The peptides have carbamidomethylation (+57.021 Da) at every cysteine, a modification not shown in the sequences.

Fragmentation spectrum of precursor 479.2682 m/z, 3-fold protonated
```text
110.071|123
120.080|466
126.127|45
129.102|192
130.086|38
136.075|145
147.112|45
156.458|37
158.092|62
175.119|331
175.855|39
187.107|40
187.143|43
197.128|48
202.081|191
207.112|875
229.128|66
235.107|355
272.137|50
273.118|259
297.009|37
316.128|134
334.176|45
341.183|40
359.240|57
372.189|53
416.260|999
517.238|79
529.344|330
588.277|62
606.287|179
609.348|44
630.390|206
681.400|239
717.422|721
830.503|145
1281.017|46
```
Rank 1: SFVSNALSTLGIAR (prob. 99%)
Theoretical neutral mass: 1434.7831 Da | Explained intensity: 80% | Species: Aedes aegypti | Measured neutral mass: 1434.783 Da | Residues whose order the peaks leave open: S1-F2, S4-A6, I12-A13
Peak assignments: imm. F 120.080 | y1-17 158.092 | y1 175.119 | internal VS 187.107 | internal SN 202.081 | a2 207.112 | y2-17 229.128 | b2 235.107 | internal SNA 273.118 | b3 334.176 | y3 359.240 | internal VSNA 372.189 | y4 416.260 | b5-18 517.238 | y5 529.344 | b6-18 588.277 | b6 606.287 | y6 630.390 | y7 717.422 | y8 830.503

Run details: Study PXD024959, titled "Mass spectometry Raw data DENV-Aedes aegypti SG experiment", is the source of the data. The study covers Aedes aegypti and Dengue virus. Peptides were produced with trypsin as the protease.